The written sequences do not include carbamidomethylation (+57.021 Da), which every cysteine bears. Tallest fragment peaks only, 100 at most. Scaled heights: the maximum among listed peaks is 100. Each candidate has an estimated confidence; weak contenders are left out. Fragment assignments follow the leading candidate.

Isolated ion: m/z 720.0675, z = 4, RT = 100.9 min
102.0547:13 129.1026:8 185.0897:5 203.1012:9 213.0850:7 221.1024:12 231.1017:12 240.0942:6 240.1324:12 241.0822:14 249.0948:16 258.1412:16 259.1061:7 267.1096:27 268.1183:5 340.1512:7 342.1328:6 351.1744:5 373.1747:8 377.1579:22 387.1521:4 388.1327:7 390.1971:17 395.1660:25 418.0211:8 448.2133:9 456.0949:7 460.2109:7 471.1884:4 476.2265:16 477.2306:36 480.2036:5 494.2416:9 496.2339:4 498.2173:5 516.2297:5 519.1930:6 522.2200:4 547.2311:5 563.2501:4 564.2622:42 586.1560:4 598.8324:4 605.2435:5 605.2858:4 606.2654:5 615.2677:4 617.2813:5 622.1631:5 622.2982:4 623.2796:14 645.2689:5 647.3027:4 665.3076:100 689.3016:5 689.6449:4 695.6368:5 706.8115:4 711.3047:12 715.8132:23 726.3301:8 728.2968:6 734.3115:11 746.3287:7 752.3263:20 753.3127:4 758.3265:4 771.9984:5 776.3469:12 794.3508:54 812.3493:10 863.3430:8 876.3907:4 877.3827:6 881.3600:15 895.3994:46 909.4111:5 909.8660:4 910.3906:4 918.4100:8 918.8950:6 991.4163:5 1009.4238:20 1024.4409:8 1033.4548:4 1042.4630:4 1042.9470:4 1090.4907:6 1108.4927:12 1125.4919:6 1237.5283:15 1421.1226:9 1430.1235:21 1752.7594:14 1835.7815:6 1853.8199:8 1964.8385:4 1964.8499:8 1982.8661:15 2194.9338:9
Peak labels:
390.1971,y3 +NEK
477.2306,y4 +S
564.2622,y5 +S
665.3076,y6 +T
794.3508,y7 +E
895.3994,y8 +T
1024.4409,y9 +E
1125.4919,y10 +T
563.2501,y10²⁺
267.1096,b2 +EH
395.1660,b3 +Q
494.2416,b4 +V
623.2796,b5 +E
752.3263,b6 +E
881.3600,b7 +E
1009.4238,b8 +Q
1108.4927,b9 +V
1237.5283,b10 +E
812.3493,b13²⁺ +KEE
1752.7594,b14 +E
1853.8199,b15 +T
1982.8661,b16 +E
1042.4630,b17²⁺ +T
771.9984,b19³⁺ +ET
129.1026,y1-H2O
258.1412,y2-H2O
373.1747,y3-NH3
460.2109,y4-NH3
547.2311,y5-NH3
647.3027,y6-H2O
776.3469,y7-H2O
877.3827,y8-H2O
876.3907,y15-H2O²⁺
249.0948,b2-H2O
377.1579,b3-H2O
476.2265,b4-H2O
734.3115,b6-H2O
863.3430,b7-H2O
991.4163,b8-H2O
1090.4907,b9-H2O
1835.7815,b15-H2O
918.4100,b15-H2O²⁺
918.8950,b15-NH3²⁺
1964.8385,b16-H2O
1033.4548,b17-H2O²⁺
2194.9338,b18-H2O
102.0547,a1
715.8132,prec-NH3⁴⁺
387.1521,internal-EEQ
388.1327,internal-EEE
516.2297,internal-EKEE
Sequence: EHQVEEEQVEKEEETETETSSNEK (99%)
Molecular formula: C115H181N31O55
Calculated mass: 2876.2319 Da
Backbone bonds with an ion: 18 of 23
Stretches of unproven order: E1-H2, K11-E13, N22-K24

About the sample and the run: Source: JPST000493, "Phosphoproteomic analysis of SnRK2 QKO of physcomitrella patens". Peptides were produced with trypsin as the protease. Run on TripleTOF 5600.